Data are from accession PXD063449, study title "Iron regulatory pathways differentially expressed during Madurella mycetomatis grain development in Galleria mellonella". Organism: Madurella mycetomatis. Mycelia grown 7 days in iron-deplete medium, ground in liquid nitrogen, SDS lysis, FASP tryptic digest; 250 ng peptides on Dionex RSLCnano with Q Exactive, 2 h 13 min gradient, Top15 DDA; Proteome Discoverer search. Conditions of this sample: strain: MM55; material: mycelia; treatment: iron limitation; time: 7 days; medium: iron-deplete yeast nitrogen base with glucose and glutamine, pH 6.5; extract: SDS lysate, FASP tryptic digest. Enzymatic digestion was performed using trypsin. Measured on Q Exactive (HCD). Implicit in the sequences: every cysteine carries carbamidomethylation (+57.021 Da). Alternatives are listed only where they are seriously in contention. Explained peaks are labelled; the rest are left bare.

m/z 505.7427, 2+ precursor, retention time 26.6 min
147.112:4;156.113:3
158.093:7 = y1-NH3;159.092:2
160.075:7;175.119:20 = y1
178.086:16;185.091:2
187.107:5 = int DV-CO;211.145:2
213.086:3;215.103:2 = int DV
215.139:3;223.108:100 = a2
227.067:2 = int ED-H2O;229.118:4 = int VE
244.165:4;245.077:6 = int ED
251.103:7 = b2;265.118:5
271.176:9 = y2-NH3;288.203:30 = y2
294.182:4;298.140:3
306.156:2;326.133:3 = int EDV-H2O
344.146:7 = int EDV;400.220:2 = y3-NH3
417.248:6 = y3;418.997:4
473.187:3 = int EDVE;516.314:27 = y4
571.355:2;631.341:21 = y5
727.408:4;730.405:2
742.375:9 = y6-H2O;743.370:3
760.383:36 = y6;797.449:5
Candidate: SYEDVEIR
Confidence in the match: almost certain
PTMs: none | Calculated monoisotopic mass: 1009.4716 Da | Mass error: -0.8 ppm | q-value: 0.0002 | Protein: Small ribosomal subunit protein uS7 domain-containing protein (MMYC01_202286, A0A175W8X0) | Location: 34-41 | Protein's organism: Madurella mycetomatis | Neutral mass: 1009.471 Da | Specificity: one end was not made by the enzyme | Stretches of unproven order: S1-Y2